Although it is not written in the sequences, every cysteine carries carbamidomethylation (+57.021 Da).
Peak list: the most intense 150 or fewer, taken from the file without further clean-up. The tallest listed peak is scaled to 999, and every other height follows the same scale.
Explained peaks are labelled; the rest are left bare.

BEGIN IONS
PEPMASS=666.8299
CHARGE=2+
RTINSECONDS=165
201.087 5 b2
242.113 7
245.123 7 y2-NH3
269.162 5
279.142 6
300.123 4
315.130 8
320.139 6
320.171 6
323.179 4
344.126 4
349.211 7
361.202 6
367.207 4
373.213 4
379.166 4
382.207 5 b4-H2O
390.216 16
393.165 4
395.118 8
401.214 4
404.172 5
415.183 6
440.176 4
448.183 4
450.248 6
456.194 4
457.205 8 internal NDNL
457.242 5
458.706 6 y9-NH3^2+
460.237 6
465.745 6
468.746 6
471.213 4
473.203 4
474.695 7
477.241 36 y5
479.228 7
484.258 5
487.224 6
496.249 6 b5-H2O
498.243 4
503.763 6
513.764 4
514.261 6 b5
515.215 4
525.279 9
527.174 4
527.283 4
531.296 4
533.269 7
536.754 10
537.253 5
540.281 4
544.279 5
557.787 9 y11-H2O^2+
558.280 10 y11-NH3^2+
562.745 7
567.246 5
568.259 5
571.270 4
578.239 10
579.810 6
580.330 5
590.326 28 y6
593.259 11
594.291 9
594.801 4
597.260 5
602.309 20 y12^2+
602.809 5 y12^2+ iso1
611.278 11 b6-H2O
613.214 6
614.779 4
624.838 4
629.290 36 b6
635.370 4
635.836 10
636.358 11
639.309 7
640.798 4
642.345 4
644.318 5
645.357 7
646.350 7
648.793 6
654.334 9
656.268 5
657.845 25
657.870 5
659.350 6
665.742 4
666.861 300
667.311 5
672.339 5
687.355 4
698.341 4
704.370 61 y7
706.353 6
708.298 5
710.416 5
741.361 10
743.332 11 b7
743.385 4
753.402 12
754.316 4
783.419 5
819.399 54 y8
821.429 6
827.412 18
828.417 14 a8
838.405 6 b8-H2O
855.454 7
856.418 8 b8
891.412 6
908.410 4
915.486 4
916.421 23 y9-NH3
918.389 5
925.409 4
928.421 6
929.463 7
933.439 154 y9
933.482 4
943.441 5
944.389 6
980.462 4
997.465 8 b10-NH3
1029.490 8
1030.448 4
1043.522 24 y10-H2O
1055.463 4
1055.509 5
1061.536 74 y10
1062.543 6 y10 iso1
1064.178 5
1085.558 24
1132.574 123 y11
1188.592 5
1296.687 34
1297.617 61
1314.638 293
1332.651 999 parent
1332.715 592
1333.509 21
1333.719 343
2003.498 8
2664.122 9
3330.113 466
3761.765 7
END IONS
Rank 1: EAAKNDNLSAGSR 99%
Explained intensity: 39%
Cleavages seen: 8 of 12
Precursor neutral mass: 1331.645 Da
Order not fixed by the main ion series: S9-R13

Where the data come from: Sampled organism(s): Adineta vaga. The sample: material: whole animal soluble protein extract. Protein digestion was performed with trypsin. MS/MS acquired on timsTOF Pro.